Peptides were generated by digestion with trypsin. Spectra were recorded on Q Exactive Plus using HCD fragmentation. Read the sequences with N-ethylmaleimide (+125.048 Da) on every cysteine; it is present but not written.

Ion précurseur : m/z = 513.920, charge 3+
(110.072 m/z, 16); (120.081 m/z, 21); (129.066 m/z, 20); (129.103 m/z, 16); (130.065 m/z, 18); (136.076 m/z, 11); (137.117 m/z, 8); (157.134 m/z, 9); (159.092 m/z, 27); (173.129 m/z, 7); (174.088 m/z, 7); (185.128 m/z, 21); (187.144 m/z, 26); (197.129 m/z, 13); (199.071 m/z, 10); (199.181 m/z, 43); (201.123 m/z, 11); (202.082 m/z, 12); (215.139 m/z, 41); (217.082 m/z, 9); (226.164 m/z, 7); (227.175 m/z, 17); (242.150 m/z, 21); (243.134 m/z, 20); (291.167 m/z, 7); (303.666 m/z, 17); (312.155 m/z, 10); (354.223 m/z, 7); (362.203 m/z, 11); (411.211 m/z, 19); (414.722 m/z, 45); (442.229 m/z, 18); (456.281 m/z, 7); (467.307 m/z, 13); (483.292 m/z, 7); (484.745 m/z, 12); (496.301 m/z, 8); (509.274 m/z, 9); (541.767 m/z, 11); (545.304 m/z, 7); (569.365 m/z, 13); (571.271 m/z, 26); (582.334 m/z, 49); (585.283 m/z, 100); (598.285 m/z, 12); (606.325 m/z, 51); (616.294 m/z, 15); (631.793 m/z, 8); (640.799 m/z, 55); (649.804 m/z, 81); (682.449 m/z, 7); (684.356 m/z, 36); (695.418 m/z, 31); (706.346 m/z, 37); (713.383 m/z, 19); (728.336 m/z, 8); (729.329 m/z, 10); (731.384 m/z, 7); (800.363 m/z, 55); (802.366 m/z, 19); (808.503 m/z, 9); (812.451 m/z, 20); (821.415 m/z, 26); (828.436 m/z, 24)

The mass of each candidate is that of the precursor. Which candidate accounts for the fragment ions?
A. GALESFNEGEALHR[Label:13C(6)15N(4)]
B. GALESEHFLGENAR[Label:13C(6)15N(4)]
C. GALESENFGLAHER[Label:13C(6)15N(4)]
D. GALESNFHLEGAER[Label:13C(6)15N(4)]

Result: D, GALESNFHLEGAER[Label:13C(6)15N(4)]. Tally of matched b and y ions: 9 for A, 7 for B, 7 for C and 13 for D.

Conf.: confident
Peaks accounted for:
110.072,immonium H
120.081,immonium F
129.066,b2
185.128,y1
242.150,b3
411.211,y7²⁺
442.229,y4
484.745,y8²⁺
541.767,y9²⁺
571.271,y5
585.283,y10²⁺
640.799,y11-H2O²⁺
649.804,y11²⁺
684.356,y6
706.346,y12²⁺
821.415,y7